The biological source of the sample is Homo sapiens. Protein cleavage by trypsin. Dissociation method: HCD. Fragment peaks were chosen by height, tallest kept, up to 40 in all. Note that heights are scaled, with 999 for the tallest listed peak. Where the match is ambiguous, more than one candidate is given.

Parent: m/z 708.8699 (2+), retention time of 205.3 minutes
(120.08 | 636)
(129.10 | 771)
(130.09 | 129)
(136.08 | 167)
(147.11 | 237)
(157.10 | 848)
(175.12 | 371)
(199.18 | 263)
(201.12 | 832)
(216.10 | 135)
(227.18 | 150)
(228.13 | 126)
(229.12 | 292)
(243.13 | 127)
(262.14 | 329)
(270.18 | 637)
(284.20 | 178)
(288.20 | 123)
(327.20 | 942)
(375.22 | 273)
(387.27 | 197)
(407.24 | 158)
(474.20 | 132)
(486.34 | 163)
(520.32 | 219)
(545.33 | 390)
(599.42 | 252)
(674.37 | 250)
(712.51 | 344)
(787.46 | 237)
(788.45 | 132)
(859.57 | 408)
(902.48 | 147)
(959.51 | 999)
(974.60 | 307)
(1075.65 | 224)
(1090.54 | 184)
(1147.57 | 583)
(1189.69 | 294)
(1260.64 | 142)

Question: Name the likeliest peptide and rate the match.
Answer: [+43.0058]-LLGMGDIEGLIDK
How sure: 99%

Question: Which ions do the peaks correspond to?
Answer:
mz,ion
129.10,a1
130.09,y1-NH3
147.11,y1
157.10,b1
199.18,internal LI-CO
201.12,internal DI-CO
227.18,internal LI
229.12,internal DI
243.13,internal IE
262.14,y2
270.18,b2
284.20,internal GLI
327.20,b3
375.22,y3
545.33,y5
674.37,y6
787.46,y7
902.48,y8
959.51,y9
1090.54,y10
1147.57,y11
1260.64,y12

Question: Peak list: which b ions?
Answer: b1, b2 and b3.

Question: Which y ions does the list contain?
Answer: y1, y2, y3, y5, y6, y7, y8, y9, y10, y11 and y12.

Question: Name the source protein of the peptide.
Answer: Signal recognition particle subunit SRP54 (SRP54, P61011), residues 294 to 306.